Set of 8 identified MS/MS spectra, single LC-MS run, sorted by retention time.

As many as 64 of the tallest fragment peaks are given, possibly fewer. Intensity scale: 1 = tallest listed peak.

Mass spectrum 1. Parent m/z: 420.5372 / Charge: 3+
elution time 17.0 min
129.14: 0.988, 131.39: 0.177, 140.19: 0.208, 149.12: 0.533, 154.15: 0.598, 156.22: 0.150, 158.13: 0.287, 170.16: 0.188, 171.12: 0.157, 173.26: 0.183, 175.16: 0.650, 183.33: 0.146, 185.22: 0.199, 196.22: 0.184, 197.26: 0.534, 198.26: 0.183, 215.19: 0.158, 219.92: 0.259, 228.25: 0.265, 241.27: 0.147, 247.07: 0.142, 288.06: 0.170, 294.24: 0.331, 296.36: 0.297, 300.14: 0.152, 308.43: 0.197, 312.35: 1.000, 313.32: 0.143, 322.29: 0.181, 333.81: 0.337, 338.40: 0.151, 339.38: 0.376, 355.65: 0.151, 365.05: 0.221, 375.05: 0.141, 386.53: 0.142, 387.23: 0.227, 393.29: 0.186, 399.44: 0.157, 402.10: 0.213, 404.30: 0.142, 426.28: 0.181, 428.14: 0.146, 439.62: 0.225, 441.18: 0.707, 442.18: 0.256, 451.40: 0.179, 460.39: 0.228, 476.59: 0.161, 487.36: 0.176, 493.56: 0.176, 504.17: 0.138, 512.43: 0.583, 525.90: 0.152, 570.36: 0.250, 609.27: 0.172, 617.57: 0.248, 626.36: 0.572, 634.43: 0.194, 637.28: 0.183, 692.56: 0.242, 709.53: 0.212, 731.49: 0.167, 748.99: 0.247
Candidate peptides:
1) KLNMM(ox)NAEHR, 90%
2) KLNM(ox)MNAEHR, 5%
The doubt is over which residue is modified.
Chemical formula: C50H86N18O16S2
Matched intensity: 28%
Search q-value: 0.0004
Explained peaks, taking the likeliest candidate:
175.16 → y1
294.24 → y2-H2O
312.35 → y2
375.05 → b6++
387.23 → y6++
441.18 → y3
442.18 → y3 M+1
487.36 → b4
512.43 → y4
626.36 → y5
634.43 → b5

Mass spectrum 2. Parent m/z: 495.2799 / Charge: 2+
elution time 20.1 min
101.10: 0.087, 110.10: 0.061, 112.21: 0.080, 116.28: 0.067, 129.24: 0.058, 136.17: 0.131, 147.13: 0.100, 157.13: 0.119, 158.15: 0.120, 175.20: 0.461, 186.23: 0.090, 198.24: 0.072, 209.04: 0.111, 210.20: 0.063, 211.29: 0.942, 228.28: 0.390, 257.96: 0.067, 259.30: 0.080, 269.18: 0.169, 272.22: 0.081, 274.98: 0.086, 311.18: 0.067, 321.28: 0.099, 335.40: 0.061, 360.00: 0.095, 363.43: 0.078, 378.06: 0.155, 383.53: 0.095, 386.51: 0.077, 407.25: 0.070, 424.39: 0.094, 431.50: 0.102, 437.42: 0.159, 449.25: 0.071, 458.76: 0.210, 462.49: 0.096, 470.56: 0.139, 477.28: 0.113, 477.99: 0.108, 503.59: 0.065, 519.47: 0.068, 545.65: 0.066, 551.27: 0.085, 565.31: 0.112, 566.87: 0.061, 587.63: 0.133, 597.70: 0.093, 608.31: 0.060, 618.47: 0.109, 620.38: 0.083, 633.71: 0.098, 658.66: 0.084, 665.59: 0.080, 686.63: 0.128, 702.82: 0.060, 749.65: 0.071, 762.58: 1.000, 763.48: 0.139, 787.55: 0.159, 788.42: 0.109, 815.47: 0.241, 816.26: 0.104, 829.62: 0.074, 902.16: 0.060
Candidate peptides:
1) ARPVYVER, 99%
Chemical formula: C44H72N14O12
Matched intensity: 45%
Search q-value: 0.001
Protein: Integrase, putative (DR_0513, Q9RX02)
Residues: 170-177
Explained peaks:
136.17 → immonium Y
158.15 → y1-NH3
175.20 → y1
211.29 → b2-NH3
228.28 → b2
407.25 → b4-NH3
424.39 → b4
587.63 → b5
665.59 → y5
686.63 → b6
762.58 → y6
763.48 → y6 M+1
815.47 → b7

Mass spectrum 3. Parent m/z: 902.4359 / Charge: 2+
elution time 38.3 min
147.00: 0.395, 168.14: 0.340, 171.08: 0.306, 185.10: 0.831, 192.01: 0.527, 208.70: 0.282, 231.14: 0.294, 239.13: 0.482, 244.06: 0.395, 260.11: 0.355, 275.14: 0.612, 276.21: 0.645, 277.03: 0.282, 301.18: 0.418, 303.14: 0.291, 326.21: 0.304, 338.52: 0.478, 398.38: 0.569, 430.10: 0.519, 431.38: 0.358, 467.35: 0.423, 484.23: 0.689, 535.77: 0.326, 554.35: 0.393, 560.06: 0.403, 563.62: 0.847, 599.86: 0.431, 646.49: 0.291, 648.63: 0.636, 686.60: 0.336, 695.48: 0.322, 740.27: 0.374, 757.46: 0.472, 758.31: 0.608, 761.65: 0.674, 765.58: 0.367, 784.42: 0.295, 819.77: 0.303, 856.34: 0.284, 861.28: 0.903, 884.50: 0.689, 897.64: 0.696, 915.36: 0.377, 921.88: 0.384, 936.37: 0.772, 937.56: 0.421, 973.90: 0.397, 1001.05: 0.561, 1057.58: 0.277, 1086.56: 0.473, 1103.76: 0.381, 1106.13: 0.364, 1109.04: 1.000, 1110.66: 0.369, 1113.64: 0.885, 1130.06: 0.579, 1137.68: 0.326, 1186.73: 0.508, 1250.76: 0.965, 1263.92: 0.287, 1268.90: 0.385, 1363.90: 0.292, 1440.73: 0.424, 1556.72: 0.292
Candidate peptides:
1) ALVAAQGGAEDATAM(ox)QQR, 90%
Chemical formula: C72H122N24O28S
Matched intensity: 13%
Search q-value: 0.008
Protein: Small ribosomal subunit protein bS20 (rpsT, Q9RUS3)
Residues: 36-53
Explained peaks:
185.10 → b2
303.14 → y2
431.38 → y3
554.35 → b6
936.37 → y8
937.56 → y8 M+1
1250.76 → y12

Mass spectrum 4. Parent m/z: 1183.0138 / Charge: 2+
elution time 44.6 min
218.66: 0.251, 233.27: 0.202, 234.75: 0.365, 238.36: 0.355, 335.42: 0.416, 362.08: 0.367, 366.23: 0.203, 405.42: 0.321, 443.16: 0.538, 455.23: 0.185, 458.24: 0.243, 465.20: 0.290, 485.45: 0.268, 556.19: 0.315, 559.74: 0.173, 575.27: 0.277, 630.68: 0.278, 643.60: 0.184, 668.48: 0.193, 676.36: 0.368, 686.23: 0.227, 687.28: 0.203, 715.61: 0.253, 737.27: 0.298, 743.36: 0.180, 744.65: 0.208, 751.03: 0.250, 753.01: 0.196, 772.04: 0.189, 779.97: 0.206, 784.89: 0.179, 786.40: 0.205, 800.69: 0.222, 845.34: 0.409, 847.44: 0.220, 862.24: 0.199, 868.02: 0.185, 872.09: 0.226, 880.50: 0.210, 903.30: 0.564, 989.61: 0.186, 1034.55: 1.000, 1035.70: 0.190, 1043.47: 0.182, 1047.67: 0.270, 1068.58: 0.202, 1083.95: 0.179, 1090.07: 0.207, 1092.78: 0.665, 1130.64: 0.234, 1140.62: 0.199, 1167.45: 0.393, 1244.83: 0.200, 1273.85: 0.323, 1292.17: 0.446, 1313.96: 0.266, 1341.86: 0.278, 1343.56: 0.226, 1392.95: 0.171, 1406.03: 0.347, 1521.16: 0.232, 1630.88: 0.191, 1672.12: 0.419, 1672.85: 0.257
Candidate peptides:
1) ADFATSTGENVTHGSDSPESAER, 90%
Chemical formula: C95H145N29O42
Matched intensity: 17%
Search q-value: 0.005
Protein: Nucleoside diphosphate kinase (ndk, Q9RRJ1)
Residues: 103-125
Explained peaks:
405.42 → b4
575.27 → b6-H2O
676.36 → b7-H2O
880.50 → b9
1034.55 → y10
1035.70 → y10 M+1
1090.07 → y21++
1672.12 → y16

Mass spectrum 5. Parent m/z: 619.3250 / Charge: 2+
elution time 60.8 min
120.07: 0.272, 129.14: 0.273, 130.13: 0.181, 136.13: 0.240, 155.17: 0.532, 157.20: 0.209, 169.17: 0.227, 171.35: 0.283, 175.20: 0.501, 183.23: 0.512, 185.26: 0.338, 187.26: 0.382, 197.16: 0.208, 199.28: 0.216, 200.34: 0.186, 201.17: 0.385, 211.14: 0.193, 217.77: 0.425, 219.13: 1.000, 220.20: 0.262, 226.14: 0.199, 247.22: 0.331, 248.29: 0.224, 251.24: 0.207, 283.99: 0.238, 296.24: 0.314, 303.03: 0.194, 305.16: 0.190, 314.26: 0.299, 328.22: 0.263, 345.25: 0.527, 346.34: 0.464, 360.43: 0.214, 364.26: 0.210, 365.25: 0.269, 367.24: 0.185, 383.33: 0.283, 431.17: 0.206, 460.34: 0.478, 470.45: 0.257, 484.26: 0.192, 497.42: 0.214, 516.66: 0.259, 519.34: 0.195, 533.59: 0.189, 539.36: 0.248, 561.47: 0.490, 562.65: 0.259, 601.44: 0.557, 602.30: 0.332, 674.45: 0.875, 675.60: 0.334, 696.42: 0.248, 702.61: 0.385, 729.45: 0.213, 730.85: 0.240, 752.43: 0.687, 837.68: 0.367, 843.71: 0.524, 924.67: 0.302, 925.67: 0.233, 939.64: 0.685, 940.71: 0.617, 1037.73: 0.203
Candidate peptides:
1) EALSYLANATGK, 99%
Chemical formula: C54H88N14O19
Matched intensity: 25%
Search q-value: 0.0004
Explained peaks:
129.14 → y1-H2O
136.13 → immonium Y
183.23 → b2-H2O
201.17 → b2
296.24 → b3-H2O
305.16 → y3
314.26 → b3
383.33 → b4-H2O
519.34 → y10++
561.47 → y6
674.45 → y7
675.60 → y7 M+1
837.68 → y8
924.67 → y9
1037.73 → y10

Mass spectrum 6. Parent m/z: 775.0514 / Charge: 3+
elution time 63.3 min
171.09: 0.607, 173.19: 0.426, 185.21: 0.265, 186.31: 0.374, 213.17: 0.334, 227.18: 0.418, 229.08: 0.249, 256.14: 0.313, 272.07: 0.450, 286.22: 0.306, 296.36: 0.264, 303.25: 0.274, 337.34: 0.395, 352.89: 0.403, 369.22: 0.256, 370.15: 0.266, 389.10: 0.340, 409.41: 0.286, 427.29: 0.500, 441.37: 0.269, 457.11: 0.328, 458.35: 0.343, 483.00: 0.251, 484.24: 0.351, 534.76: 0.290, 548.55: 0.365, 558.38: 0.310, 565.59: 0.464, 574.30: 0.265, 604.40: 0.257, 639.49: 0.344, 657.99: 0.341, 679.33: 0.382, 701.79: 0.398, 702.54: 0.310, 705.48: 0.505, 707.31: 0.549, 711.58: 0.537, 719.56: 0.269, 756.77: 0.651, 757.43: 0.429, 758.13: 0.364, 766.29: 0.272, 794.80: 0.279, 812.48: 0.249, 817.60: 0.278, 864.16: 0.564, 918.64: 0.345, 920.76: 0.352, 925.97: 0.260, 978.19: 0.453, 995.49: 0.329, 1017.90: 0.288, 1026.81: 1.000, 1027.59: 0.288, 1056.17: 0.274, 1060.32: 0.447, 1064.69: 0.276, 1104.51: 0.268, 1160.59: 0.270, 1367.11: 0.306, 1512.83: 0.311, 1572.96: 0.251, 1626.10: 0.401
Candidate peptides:
1) VATPDLTLTGGQSDERDTYVGK, 90%
Chemical formula: C98H159N27O38
Matched intensity: 30%
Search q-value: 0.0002
Protein: Probable subtilase-type serine protease DR_A0283 (DR_A0283, Q9RYM8)
Residues: 542-563
Explained peaks:
171.09 → b2
185.21 → b4++
272.07 → b3
303.25 → y3
369.22 → b4
484.24 → b5
679.33 → b14++
756.77 → y14++
812.48 → b16-H2O++
864.16 → y16++
920.76 → y17++
978.19 → y18++
1017.90 → y19-H2O++ or y19-NH3++
1026.81 → y19++
1060.32 → b20++
1512.83 → y14

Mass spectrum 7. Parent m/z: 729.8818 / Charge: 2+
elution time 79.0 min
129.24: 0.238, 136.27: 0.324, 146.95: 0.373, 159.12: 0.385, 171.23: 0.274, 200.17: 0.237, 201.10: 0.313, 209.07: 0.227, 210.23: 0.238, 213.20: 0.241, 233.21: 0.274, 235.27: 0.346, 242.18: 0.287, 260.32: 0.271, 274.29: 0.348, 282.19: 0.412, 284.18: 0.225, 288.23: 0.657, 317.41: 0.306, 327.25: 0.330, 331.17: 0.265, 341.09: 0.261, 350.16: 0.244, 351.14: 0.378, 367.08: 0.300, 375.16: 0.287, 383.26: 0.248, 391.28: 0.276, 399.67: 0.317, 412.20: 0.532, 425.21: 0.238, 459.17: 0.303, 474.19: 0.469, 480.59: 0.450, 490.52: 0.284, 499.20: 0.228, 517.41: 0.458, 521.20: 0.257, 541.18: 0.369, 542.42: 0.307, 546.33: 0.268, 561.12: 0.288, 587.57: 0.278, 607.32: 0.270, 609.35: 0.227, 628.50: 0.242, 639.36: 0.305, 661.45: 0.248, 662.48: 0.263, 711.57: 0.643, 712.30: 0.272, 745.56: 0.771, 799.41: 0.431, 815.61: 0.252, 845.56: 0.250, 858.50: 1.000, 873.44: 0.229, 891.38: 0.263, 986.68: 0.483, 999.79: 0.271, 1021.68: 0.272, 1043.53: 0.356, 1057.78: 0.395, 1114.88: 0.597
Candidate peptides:
1) ASDAGAQLSALADIR, 99%
Chemical formula: C60H103N19O23
Matched intensity: 26%
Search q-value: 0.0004
Protein: DUF4139 domain-containing protein (DR_0969, Q9RVQ3)
Residues: 171-185
Explained peaks:
159.12 → b2
274.29 → b3
288.23 → y2
327.25 → b4-H2O
474.19 → y4
587.57 → y5
745.56 → y7
858.50 → y8
986.68 → y9
1057.78 → y10
1114.88 → y11

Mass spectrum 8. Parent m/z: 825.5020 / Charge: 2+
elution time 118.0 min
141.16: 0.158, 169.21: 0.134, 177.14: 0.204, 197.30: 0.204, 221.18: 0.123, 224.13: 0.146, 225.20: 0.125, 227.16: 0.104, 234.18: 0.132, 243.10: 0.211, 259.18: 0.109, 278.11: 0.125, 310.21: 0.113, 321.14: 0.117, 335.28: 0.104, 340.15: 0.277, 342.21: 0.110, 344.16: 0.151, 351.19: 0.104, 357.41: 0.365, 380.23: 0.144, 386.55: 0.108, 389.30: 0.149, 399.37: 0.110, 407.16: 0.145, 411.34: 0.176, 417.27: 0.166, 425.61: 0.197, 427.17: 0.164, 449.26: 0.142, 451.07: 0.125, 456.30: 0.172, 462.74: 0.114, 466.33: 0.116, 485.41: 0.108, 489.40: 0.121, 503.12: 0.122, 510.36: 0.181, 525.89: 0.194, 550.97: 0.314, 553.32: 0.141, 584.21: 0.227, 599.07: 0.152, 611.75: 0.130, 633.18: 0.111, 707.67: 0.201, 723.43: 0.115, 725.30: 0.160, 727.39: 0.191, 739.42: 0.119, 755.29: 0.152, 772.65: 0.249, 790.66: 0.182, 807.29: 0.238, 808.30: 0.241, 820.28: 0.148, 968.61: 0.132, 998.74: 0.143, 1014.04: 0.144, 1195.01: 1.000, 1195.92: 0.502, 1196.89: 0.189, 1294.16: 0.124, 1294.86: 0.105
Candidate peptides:
1) QLDVPVLLSNVLIAR, 90%
Chemical formula: C75H132N20O21
Matched intensity: 24%
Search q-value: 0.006
Explained peaks:
357.41 → b3
456.30 → b4
553.32 → b5
772.65 → y7
998.74 → y9
1195.01 → y11
1195.92 → y11 M+1
1294.16 → y12

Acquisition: Enzyme used for proteolysis: trypsin. The peptide ions were fragmented by HCD. Fragment m/z values are accurate only to about 0.5.